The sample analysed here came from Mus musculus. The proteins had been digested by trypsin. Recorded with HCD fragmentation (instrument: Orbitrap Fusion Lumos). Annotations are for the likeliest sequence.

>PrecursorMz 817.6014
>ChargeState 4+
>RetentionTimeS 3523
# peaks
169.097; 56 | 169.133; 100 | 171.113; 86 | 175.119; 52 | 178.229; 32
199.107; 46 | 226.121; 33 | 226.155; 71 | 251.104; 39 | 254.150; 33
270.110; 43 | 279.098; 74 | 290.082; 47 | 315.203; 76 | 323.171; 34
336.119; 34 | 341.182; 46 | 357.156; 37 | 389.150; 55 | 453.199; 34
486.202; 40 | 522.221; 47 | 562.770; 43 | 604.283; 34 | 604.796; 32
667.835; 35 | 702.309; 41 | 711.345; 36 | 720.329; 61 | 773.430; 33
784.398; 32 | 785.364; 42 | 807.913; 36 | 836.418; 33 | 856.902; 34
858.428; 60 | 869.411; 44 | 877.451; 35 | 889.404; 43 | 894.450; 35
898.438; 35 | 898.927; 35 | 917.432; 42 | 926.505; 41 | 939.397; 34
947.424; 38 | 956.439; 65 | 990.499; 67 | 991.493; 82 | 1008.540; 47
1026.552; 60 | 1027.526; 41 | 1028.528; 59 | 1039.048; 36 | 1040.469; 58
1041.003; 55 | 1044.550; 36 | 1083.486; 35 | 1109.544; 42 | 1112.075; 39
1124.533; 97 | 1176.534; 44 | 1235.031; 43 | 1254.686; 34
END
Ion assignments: no ion series assigned
Best candidate: unassigned
Measured neutral mass: 3266.376 Da